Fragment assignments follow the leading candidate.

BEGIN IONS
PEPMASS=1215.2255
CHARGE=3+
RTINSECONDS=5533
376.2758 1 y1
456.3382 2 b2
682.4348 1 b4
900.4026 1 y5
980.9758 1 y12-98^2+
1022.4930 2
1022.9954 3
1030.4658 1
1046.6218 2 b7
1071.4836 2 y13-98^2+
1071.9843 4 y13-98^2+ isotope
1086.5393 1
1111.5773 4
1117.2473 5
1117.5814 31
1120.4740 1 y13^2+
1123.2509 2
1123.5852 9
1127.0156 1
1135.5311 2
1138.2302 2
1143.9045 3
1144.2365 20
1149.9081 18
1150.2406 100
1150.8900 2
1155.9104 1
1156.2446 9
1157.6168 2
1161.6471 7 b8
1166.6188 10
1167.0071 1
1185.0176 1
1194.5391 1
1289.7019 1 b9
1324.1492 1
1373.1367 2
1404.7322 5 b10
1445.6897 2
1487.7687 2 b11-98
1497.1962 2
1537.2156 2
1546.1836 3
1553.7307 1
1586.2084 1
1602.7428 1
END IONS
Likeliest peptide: (tmt)-ILPEHNIDQDT(ph)NYEES(ph)VK(tmt)NENS(ph)K(tmt)
P(correct): 0.75
Alternative assignments: (tmt)-ILPEHNIDQDT(ph)NY(ph)EESVK(tmt)NENS(ph)K(tmt), probability 0.10; none of these, probability 0.15
From protein: Triose or hexose phosphate/phosphate translocator, putative (PF3D7_1218400, Q8I5M4) | Location: 119-141 | Protein's organism: Plasmodium falciparum | Precursor neutral mass: 3642.655 Da

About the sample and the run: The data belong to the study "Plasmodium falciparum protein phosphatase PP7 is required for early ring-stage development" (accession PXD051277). Biological source: Plasmodium falciparum 3D7. Recorded for this sample: strain: 3D7 DiCre PP7-HA:loxP; material: schizonts (saponin-lysed parasite pellet); medium: RPMI 1640 with Albumax II in human erythrocytes; extract: SMOAC phosphopeptide enrichment, basic reversed-phase fractionation; tmt channels: vehicle (DMSO) vs rapamycin-induced PP7 disruption, 5 each; fraction: fraction 4. Digestion: trypsin. Tandem mass spectra were obtained on Orbitrap Eclipse by means of CID fragmentation.